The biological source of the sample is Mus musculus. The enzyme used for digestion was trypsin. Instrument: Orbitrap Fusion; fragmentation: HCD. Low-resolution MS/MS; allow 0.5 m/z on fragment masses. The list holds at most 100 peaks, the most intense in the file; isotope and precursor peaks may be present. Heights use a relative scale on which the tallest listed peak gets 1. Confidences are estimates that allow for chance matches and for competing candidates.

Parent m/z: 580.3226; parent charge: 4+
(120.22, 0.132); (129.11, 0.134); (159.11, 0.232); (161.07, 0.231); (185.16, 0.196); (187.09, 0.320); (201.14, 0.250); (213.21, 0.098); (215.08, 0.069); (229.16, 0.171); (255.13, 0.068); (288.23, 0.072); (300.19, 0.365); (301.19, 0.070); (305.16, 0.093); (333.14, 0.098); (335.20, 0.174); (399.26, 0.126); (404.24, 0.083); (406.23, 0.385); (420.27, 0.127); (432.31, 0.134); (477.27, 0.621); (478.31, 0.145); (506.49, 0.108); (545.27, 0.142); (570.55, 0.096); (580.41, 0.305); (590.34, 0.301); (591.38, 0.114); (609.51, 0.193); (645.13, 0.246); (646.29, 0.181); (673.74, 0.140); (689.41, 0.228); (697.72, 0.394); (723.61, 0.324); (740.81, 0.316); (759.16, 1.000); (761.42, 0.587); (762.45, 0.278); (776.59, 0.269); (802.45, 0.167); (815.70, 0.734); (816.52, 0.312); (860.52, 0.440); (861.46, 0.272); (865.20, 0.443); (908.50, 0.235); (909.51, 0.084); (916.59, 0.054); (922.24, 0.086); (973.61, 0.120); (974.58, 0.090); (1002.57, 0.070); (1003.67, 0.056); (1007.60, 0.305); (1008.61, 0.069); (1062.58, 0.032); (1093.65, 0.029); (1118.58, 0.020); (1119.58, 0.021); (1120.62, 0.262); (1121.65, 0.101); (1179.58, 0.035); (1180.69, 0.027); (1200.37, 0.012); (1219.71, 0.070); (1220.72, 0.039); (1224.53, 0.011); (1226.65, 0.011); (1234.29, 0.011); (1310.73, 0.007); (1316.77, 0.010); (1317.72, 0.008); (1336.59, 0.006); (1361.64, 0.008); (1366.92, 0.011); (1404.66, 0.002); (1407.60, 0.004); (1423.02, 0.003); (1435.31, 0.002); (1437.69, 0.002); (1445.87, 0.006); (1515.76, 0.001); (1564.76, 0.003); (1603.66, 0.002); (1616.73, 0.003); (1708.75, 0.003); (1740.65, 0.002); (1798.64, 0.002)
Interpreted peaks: y3 +CGR = 335.20, y4 +A = 406.23, y5 +A = 477.27, y6 +L = 590.34, y7 +V = 689.41, y8 +I = 802.45, y10 +EA = 1002.57, y11^2+ +H = 570.55, y12 +S = 1226.65, y19^3+ = 673.74, y20^3+ +A = 697.72, y21^3+ +E = 740.81, b2 +VE = 229.16, b3 +A = 300.19, b8 = 908.50, b11 +ALS = 1179.58, b12 +H = 1316.77, b13 +E = 1445.87, b13^2+ = 723.61, b14^2+ +A = 759.16, b14^3+ = 506.49, b15^2+ +I = 815.70, b16^2+ +V = 865.20, y2-NH3 = 215.08, a2 = 201.14, b7-H2O or y15-H2O^2+ = 761.42, y5 isotope = 478.31, y6 isotope = 591.38, b8 isotope = 909.51, y10 isotope = 1003.67, b11 isotope = 1180.69, b12 isotope = 1317.72
Candidates, best first:
#1 VEAPRLIEALSHEAIVLAACGR | 99%
PTMs: none; Elemental formula: C101H172N30O30S; Mass error: +1.6 ppm; Matched intensity: 55%; Backbone bonds with an ion: 14 of 21; Neutral mass: 2317.261 Da